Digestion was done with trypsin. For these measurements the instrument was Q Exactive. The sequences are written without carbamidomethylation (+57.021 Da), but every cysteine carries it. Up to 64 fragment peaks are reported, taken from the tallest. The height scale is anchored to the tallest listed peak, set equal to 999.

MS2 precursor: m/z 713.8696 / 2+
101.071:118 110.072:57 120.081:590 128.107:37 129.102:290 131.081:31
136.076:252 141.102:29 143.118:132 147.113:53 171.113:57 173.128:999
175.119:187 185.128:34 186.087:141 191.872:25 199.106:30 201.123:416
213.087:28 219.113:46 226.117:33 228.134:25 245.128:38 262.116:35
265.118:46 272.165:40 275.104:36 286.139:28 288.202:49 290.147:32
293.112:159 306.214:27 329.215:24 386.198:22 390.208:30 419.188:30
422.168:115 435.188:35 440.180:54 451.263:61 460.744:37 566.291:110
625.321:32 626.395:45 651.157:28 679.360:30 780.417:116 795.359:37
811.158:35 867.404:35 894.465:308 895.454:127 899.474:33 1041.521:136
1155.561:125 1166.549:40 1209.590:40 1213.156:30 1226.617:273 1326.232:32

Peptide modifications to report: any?
No reportable modification.

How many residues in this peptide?
Peptide length = 12 residues.

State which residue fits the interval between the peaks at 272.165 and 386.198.
The difference is 114.033, which corresponds to asparagine (N), residue mass 114.043.

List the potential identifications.
TVANFNTLDYLR 99%

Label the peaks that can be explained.
- 175.12: y1
- 288.20: y2
- 451.26: y3
- 566.29: y4
- 780.42: y6
- 894.47: y7
- 1041.52: y8
- 1155.56: y9
- 1226.62: y10
- 201.12: b2
- 272.17: b3
- 386.20: b4
- 1209.59: y10-NH3
- 173.13: a2
- 143.12: internal-VA-CO
- 171.11: internal-VA
- 186.09: internal-AN
- 262.12: internal-NF
- 120.08: immonium F
- 136.08: immonium Y

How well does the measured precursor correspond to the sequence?
Against the calculated m/z of 713.8699, the error is -0.4 ppm.